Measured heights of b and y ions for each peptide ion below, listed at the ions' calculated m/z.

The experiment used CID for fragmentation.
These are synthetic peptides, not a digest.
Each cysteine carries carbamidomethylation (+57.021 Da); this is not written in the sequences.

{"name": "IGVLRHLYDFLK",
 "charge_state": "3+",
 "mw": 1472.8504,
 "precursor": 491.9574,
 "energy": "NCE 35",
 "data": [[171.113, 2, "b2"], [270.181, 2, "b3"], [338.716, 6, "b6(2+)"], [395.258, 10, "b7(2+)"], [399.723, 5, "y6(2+)"], [407.265, 11, "y3"], [468.253, 1, "y7(2+)"], [476.790, 3, "b8(2+)"], [522.292, 4, "y4"], [534.303, 18, "b9(2+)"], [539.366, 1, "b5"], [546.303, 4, "y8(2+)"], [602.846, 21, "y9(2+)"], [607.838, 20, "b10(2+)"], [652.380, 29, "y10(2+)"], [664.380, 9, "b11(2+)"], [676.425, 6, "b6"], [680.890, 100, "y11(2+)"], [685.356, 13, "y5"], [798.440, 5, "y6"]]}

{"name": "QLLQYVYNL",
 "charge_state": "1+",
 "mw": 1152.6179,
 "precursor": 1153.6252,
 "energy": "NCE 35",
 "data": [[355.234, 8, "b3"], [409.208, 6, "y3"], [483.293, 12, "b4"], [508.277, 4, "y4"], [646.356, 32, "b5"], [671.340, 18, "y5"], [745.424, 100, "b6"], [799.398, 26, "y6"], [908.488, 92, "b7"], [912.483, 22, "y7"], [1022.531, 80, "b8"], [1025.567, 4, "y8"]]}

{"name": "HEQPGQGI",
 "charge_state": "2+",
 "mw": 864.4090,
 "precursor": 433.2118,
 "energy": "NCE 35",
 "data": [[132.102, 5, "y1"], [189.123, 48, "y2"], [267.109, 4, "b2"], [317.182, 6, "y3"], [339.154, 9, "b6(2+)"], [367.664, 30, "b7(2+)"], [374.203, 2, "y4"], [395.167, 79, "b3"], [471.256, 100, "y5"], [492.220, 2, "b4"], [549.242, 9, "b5"], [599.315, 1, "y6"], [677.300, 98, "b6"], [734.322, 25, "b7"]]}

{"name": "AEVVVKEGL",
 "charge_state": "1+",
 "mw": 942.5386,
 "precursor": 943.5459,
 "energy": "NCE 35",
 "data": [[300.155, 13, "b3"], [399.224, 29, "b4"], [446.261, 33, "y4"], [498.292, 33, "b5"], [545.329, 22, "y5"], [626.387, 8, "b6"], [644.398, 8, "y6"], [743.466, 13, "y7"], [755.430, 100, "b7"], [812.451, 30, "b8"]]}

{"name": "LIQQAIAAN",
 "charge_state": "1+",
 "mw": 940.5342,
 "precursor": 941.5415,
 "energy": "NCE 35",
 "data": [[483.293, 3, "b4"], [554.330, 9, "b5"], [667.414, 20, "b6"], [715.373, 5, "y7"], [738.451, 38, "b7"], [809.488, 100, "b8"], [828.457, 11, "y8"]]}

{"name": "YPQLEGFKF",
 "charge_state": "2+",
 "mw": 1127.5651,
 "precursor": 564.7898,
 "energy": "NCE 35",
 "data": [[166.086, 4, "y1"], [261.123, 8, "b2"], [294.181, 12, "y2"], [389.182, 6, "b3"], [434.732, 5, "y7(2+)"], [441.250, 3, "y3"], [482.250, 6, "b8(2+)"], [483.258, 100, "y8(2+)"], [498.271, 21, "y4"], [502.266, 8, "b4"], [627.314, 15, "y5"], [631.309, 15, "b5"], [688.330, 4, "b6"], [740.398, 22, "y6"], [835.398, 35, "b7"], [868.456, 21, "y7"], [963.493, 18, "b8"], [965.509, 11, "y8"]]}

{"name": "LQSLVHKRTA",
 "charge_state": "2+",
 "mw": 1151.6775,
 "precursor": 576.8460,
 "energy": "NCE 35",
 "data": [[242.150, 19, "b2"], [329.182, 17, "b3"], [347.204, 28, "y3"], [356.217, 4, "y6(2+)"], [412.759, 6, "y7(2+)"], [442.266, 8, "b4"], [456.275, 89, "y8(2+)"], [475.299, 42, "y4"], [481.798, 45, "b8(2+)"], [520.304, 25, "y9(2+)"], [532.322, 42, "b9(2+)"], [541.334, 51, "b5"], [612.358, 100, "y5"], [678.393, 30, "b6"], [711.426, 68, "y6"], [806.488, 17, "b7"], [824.510, 21, "y7"], [911.542, 77, "y8"]]}

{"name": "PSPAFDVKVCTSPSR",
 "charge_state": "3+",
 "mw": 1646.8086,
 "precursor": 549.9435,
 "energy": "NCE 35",
 "data": [[185.092, 5, "b2"], [353.182, 1, "b4"], [467.742, 2, "y8(2+)"], [471.258, 1, "b9(2+)"], [500.250, 1, "b5"], [517.277, 35, "y9(2+)"], [574.790, 4, "y10(2+)"], [615.277, 8, "b6"], [648.324, 13, "y11(2+)"], [683.843, 5, "y12(2+)"], [707.314, 2, "y6"], [714.346, 1, "b7"], [732.369, 100, "y13(2+)"], [775.885, 11, "y14(2+)"], [806.383, 2, "y7"]]}

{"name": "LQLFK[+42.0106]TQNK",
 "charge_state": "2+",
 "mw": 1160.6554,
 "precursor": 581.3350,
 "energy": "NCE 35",
 "data": [[242.150, 40, "b2"], [261.156, 8, "y2"], [336.708, 1, "b5(2+)"], [355.234, 19, "b3"], [389.214, 9, "y3"], [451.261, 6, "b7(2+)"], [460.764, 9, "y7(2+)"], [490.262, 28, "y4"], [502.302, 8, "b4"], [508.282, 2, "b8(2+)"], [524.793, 13, "y8(2+)"], [660.367, 23, "y5"], [672.408, 22, "b5"], [773.456, 9, "b6"], [807.436, 49, "y6"], [901.514, 11, "b7"], [920.520, 100, "y7"], [1015.557, 8, "b8"]]}

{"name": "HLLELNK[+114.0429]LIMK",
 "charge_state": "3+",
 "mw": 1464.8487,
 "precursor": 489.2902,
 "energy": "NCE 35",
 "data": [[147.113, 33, "y1"], [182.621, 5, "b3(2+)"], [247.142, 4, "b4(2+)"], [251.150, 45, "b2"], [278.153, 92, "y2"], [303.684, 4, "b5(2+)"], [360.706, 10, "b6(2+)"], [364.234, 21, "b3"], [373.733, 22, "y5(2+)"], [391.237, 82, "y3"], [430.755, 47, "y6(2+)"], [481.775, 68, "b7(2+)"], [493.277, 32, "b4"], [504.321, 100, "y4"], [538.317, 26, "b8(2+)"], [551.818, 12, "y8(2+)"], [594.859, 72, "b9(2+)"], [606.361, 59, "b5"], [608.360, 29, "y9(2+)"], [660.379, 68, "b10(2+)"], [664.902, 13, "y10(2+)"], [720.404, 45, "b6"], [746.459, 37, "y5"], [860.502, 16, "y6"], [962.542, 2, "b7"], [973.586, 2, "y7"], [1075.626, 3, "b8"]]}

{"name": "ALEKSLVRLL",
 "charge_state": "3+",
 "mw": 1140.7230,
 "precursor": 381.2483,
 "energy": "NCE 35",
 "data": [[185.128, 17, "b2"], [250.681, 3, "y4(2+)"], [321.695, 3, "b6(2+)"], [371.229, 2, "b7(2+)"], [401.287, 9, "y3"], [414.787, 3, "y7(2+)"], [449.279, 2, "b8(2+)"], [479.308, 100, "y8(2+)"], [500.355, 14, "y4"], [505.821, 4, "b9(2+)"], [529.298, 2, "b5"], [535.850, 21, "y9(2+)"], [642.382, 4, "b6"], [700.472, 2, "y6"]]}

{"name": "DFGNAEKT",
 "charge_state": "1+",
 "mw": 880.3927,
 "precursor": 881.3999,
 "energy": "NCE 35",
 "data": [[377.203, 7, "y3"], [434.167, 6, "b4"], [448.240, 3, "y4"], [505.204, 26, "b5"], [562.283, 4, "y5"], [619.305, 17, "y6"], [634.247, 48, "b6"], [762.342, 18, "b7"], [766.373, 100, "y7"]]}

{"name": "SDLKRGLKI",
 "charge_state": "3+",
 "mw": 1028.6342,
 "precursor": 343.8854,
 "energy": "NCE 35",
 "data": [[132.102, 3, "y1"], [203.066, 18, "b2"], [293.705, 3, "y5(2+)"], [300.677, 3, "b5(2+)"], [316.150, 1, "b3"], [329.188, 13, "b6(2+)"], [357.753, 15, "y6(2+)"], [414.295, 100, "y7(2+)"], [430.302, 1, "y4"], [449.777, 31, "b8(2+)"], [471.808, 11, "y8(2+)"]]}